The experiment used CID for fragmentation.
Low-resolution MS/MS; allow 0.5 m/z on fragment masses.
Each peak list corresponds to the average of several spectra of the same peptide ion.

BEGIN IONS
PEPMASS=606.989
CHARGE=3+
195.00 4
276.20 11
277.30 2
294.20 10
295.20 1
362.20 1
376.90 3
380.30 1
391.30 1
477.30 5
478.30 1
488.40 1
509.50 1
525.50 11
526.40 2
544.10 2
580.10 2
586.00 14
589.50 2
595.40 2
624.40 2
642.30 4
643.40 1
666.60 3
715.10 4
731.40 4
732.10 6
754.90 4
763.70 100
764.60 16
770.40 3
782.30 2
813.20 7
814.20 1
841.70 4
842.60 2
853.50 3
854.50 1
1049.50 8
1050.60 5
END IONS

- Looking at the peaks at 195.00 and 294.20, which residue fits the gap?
  The peaks are 99.20 apart, matching valine (V) with residue mass 99.07.

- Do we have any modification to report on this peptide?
  Yes. Modification list: oxidation on M13.

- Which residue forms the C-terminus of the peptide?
  K, that is, lysine.

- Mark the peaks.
  y3 (362.20) | y8 (853.50) | y10 (1049.50) | y10++ (525.50) | y13++ (666.60) | y14++ (715.10) | y15++ (763.70) | y16++ (813.20) | y17++ (841.70) | b2 (195.00) | b3 (294.20) | b7 (642.30) | b8 (770.40) | b3-H2O (276.20) | b7 isotope (643.40) | y8 isotope (854.50) | y10 isotope (1050.60)

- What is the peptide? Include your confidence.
  HGVPPPGKPVASM[Oxidation]SVSQK
Estimated confidence: near certain, 99%